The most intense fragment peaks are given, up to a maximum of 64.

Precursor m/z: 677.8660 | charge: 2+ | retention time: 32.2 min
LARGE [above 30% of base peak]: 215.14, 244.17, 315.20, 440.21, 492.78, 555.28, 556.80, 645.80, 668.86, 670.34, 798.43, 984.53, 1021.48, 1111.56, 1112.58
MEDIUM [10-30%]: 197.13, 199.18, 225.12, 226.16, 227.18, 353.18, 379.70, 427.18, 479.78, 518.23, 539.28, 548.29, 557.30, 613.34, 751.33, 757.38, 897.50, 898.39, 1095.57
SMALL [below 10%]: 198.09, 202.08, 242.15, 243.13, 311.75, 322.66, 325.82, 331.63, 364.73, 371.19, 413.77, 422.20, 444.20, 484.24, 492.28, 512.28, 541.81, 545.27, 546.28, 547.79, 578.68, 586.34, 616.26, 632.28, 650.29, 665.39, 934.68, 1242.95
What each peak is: 215.14 is a2; 225.12 is b2-H2O; 226.16 is y2-H2O; 242.15 is internal LQ; 243.13 is b2; 244.17 is y2; 315.20 is y3; 353.18 is b3-H2O; 371.19 is b3; 427.18 is internal PQ[Deamidated]EA; 440.21 is b4-H2O; 484.24 is internal KPQ[Deamidated]E; 539.28 is b5-H2O; 547.79 is y10-H2O^2+; 548.29 is y10-NH3^2+; 555.28 is y5-H2O; 556.80 is y10^2+; 557.30 is b5; 613.34 is y11^2+; 668.86 is parent-H2O^2+; 670.34 is y6; 798.43 is y7; 897.50 is y8; 984.53 is y9; 1095.57 is y10-NH3; 1111.56 is b10; 1112.58 is y10
Call: ELQSVKPQ[Deamidated]EAPK
Match confidence: 99%
Mods: deamidation on Q8; Formula: C59H99N15O21; Calculated monoisotopic mass: 1353.7140 Da; Precursor mass error: +2.5 ppm; Intensity explained: 69%; Measured neutral mass: 1353.717 Da; Order not fixed by the main ion series: P7-E9, P11-K12

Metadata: Biological source: Homo sapiens. The sample: run type: fraction series; material: cell lysate tryptic digest; method: 2D SCX-RP UHPLC-MS/MS, long gradients; fraction: SCX 50 mM salt step. The enzyme used for digestion was trypsin. How were the ions fragmented? By HCD.